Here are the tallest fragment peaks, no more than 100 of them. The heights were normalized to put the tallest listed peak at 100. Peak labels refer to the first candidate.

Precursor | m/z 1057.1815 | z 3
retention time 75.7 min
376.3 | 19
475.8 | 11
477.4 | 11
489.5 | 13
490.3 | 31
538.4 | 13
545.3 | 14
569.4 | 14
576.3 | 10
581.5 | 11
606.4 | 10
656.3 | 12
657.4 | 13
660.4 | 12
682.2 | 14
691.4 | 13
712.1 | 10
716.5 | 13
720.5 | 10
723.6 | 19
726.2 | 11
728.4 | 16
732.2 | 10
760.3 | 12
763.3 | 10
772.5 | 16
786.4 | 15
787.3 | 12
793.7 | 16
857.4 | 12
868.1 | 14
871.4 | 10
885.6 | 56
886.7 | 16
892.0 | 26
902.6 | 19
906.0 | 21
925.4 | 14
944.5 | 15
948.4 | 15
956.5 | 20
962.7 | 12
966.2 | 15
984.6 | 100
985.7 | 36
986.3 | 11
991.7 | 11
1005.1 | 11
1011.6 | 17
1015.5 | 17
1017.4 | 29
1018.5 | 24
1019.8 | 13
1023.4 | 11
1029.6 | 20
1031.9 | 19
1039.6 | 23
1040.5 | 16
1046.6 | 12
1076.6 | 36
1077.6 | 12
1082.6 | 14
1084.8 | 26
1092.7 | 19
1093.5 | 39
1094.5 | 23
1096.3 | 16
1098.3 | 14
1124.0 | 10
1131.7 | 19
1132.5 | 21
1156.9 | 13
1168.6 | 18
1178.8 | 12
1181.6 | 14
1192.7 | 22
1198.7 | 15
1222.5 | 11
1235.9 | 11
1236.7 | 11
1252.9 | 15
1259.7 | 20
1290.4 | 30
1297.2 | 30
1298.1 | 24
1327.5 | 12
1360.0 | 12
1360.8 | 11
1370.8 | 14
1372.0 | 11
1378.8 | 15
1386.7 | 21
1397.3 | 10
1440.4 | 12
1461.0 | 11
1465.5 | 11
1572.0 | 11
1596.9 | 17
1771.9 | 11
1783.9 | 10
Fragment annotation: 376.3 is y3 +SNR | 489.5 is y4 +I | 1046.6 is y9 | 1378.8 is y12 +SNM | 1019.8 is y19^2+ | 1093.5 is y20^2+ +F | 1297.2 is y24^2+ | 1370.8 is y25^2+ +F | 885.6 is b8 | 984.6 is b9 +V | 1131.7 is b10 +F | 1397.3 is b26^2+ | 1029.6 is y9-NH3 | 886.7 is b8 M+1 | 985.7 is b9 M+1
Match: LDAEFPLVVFQTGSGTQSNMNTNEVISNR with an M+1 precursor
Match confidence: tentative
Not ruled out: LDAEFPLVVFQTGSGTQ(+0.98)SNMNTNEVISNR [doubtful]
Precursor neutral mass: 3168.523 Da (M+1 peak)

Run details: The biological material was derived from Cutibacterium granulosum DSM 20700. Digestion of the proteins employed trypsin. Spectra were acquired by CID fragmentation; the instrument was Orbitrap Fusion Lumos. Expect fragment mass errors of up to 0.5 m/z.